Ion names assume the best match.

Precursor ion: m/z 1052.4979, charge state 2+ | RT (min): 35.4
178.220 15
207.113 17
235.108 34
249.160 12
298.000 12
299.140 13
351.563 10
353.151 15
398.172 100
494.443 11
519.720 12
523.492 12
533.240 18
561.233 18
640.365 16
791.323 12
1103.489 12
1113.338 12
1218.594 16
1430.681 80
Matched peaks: 640.365 y5; 1218.594 y10; 1430.681 y12; 235.108 b2; 398.172 b3; 561.233 b4; 207.113 a2; 533.240 a4
Sequence: SFYYIPDSYDNVTKTYK [0.90]
Modified residues: none
Formula: C99H138N20O31
Mass error: -1.2 ppm
Cleavages seen: 6 of 16
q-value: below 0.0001
From protein: YD repeat protein (Fjoh_0606, A5FMC0)
Location: 1466-1482
Protein's organism: Flavobacterium johnsoniae

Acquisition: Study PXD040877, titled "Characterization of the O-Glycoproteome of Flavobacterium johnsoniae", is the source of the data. This sample is of Flavobacterium johnsoniae UW101 origin. The digesting enzyme was trypsin. Instrument: Orbitrap Fusion Lumos.